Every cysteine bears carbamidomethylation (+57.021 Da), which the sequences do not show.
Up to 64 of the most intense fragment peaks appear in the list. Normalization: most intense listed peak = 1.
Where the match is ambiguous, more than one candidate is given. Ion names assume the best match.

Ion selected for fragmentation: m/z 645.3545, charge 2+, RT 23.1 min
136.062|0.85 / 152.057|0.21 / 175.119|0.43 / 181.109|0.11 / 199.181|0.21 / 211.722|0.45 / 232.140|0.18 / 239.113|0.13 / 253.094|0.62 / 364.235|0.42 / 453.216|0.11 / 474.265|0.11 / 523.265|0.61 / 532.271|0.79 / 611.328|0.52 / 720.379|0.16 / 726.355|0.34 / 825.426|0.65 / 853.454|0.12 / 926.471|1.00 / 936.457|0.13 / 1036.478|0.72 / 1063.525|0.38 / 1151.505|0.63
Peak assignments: y1 at 175.119 | y2 at 232.140 | y4 at 474.265 | y5 at 611.328 | y6 at 726.355 | y7 at 825.426 | y8 at 926.471 | y9 at 1063.525 | y9++ at 532.271 | b3 at 364.235 | y9-H2O++ at 523.265 | a2 at 199.181 | internal-HT at 239.113 | internal-DH at 253.094
Likeliest peptide: LIHTVDHIEGR
Probability correct: 99%
Next best: n/a
Modifications: none
Elemental formula: C56H92N18O17
Backbone bonds with an ion: 8 of 10
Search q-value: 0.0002
Source protein: Anthranilate synthase (trpE, Q57BU9)
Position in protein: 393-403
Taxon: Brucella abortus
Measured neutral mass: 1288.694 Da

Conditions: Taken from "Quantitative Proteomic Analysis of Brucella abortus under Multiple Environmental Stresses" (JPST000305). The sample comes from Brucella abortus. Sample details: strain: 104-M; material: cells. Proteins were digested with trypsin. Data were collected on Q Exactive.